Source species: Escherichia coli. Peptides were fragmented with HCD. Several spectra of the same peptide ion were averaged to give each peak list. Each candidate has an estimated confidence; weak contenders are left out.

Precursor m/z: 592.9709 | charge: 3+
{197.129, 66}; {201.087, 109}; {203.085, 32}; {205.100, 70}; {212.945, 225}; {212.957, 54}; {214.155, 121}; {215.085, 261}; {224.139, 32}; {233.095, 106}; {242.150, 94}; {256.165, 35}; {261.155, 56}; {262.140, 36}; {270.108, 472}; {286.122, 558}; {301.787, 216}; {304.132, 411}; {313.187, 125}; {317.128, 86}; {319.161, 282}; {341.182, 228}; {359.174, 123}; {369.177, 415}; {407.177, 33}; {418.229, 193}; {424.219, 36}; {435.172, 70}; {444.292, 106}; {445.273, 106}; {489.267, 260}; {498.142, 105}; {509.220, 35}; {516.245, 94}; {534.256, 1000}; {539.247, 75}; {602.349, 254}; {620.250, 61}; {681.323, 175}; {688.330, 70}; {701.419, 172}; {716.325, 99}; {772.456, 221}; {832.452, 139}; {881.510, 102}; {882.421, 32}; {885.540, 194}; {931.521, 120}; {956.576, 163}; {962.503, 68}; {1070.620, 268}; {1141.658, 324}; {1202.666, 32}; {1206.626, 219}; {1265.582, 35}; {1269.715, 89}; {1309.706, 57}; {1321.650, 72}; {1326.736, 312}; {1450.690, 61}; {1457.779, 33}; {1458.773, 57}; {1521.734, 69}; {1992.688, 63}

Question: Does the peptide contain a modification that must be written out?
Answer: Yes (oxidation on M4).

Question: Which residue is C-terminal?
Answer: Lysine [K].

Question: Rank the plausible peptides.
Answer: MTAM(+15.99)GQANALAVLAVGDK
How sure: secure
Alternative assignments: none

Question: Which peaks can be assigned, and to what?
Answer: y2 (262.140); y3 (319.161); y4 (418.229); y5 (489.267); y6 (602.349); y7 (701.419); y8 (772.456); y9 (885.540); y10 (956.576); y11 (1070.620); y12 (1141.658); y13 (1269.715); y14 (1326.736); b2 (233.095); b3 (304.132); y14-NH3 (1309.706); b2-H2O (215.085); b3-H2O (286.122); a2 (205.100); int ALA (256.165)